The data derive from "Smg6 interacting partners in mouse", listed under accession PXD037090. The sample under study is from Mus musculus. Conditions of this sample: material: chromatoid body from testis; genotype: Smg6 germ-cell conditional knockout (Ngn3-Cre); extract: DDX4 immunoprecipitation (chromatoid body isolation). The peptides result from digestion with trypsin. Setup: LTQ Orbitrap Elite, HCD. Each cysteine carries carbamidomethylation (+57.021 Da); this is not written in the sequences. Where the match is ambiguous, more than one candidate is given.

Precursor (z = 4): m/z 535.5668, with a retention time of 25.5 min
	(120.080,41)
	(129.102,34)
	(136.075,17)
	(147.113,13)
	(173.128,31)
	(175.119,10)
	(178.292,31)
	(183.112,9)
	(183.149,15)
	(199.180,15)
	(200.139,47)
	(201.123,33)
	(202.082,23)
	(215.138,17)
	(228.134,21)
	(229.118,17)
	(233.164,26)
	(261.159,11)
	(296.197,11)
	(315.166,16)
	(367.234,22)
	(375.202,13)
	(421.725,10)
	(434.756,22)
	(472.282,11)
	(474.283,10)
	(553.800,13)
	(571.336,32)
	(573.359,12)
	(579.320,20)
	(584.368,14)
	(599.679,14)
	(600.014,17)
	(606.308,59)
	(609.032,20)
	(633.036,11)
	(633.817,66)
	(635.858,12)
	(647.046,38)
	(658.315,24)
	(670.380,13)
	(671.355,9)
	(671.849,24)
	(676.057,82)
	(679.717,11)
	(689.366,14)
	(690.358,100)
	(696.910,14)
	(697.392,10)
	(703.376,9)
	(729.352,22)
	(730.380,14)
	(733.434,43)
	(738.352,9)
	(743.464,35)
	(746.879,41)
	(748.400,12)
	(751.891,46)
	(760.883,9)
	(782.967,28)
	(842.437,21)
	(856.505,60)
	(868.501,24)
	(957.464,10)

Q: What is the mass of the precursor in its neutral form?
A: In daltons, 2138.238, from (m/z − 1.00728) × 4.

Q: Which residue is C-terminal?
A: Arginine (R)

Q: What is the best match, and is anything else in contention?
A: LSNIFVIGKGNKPWISLPR
P(correct): 99%

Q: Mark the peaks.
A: 676.06: y18 3+; 856.51: y15 2+; 733.43: y13 2+; 120.08: F immonium; 647.05: y17 3+; 201.12: b2; 571.34: y15 3+; 173.13: a2; 782.97: y14 2+; 868.50: y7; 434.76: y7 2+; 228.13: y4-NH3 2+; 609.03: y16 3+; 315.17: b3; 375.20: int(NIF); 472.28: y4; 175.12: y1; 183.11: b2-H2O

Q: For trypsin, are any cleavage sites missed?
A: The count is 1, after K9.